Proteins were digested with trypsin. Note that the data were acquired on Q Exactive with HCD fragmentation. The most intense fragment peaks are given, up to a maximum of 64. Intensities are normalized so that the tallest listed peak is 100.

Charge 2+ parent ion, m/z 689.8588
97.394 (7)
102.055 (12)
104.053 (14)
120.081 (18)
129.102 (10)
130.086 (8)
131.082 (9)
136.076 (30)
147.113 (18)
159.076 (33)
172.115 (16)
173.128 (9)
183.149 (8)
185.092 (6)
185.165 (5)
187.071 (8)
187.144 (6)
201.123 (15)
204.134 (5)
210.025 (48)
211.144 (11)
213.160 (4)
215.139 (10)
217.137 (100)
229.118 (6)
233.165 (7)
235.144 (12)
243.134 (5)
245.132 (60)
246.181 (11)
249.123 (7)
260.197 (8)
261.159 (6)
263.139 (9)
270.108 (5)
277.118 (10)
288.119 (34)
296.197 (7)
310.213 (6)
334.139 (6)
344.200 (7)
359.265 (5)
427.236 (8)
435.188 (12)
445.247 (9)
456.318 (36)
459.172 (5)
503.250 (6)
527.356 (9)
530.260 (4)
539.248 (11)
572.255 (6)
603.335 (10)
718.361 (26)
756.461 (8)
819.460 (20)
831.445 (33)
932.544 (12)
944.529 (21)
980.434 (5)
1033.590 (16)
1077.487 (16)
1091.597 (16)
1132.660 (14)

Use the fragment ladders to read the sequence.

Precursor neutral mass is 1377.703 Da (m/z 689.8588, charge state 2+).

For the y series, read from the C-terminus and start from water plus a proton (19.018):
y1 147.113: +128.095 = K
y2 260.197: +113.084 = L/I
y3 359.265: +99.068 = V
y5 603.335: +244.070 = a gap consistent with D + E, or M(+15.99) + P
y6 718.361: +115.026 = D
y7 831.445: +113.084 = L/I
y8 944.529: +113.084 = L/I
y9 1091.597: +147.068 = F
Last y ion to whole peptide (MH+): 287.11 = a gap consistent with T + W

The b ladder begins at 1.007 (a proton) and is read from the N-terminus:
b2 159.076: +158.069 = a gap consistent with A + S, or G + T
b3 288.119: +129.043 = E
b4 435.188: +147.069 = F

Combined: [158.069 Da]EFLLD[244.070 Da]VLK. These steps give only the mass of each gap. Any L could be I.

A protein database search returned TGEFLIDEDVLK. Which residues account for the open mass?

- TG: calculated 158.069, observed 158.069
- ED: calculated 244.070, observed 244.070
The peptide's calculated mass is 1377.703 Da.

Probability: 99%
Ions assigned:
y1 147.113
y2 260.197
y3 359.265
y5 603.335
y6 718.361
y7 831.445
y8 944.529
y9 1091.597
b2 159.076
b3 288.119
b4 435.188
y1-H2O 129.102
y1-NH3 130.086
b3-H2O 270.108
b5-H2O 530.260
a2 131.082
internal GEF 334.139
internal DEDV 459.172
imm(E) 102.055
imm(F) 120.081
Another precursor seems to contribute: MIVTLEYAPIVK, charge 2, m/z 688.90; its peaks: b2 245.132, y2 246.181, b3 344.200, b4 445.247, y4 456.318, y5 527.356, y7 819.460, y8 932.544, y9 1033.590, y10 1132.660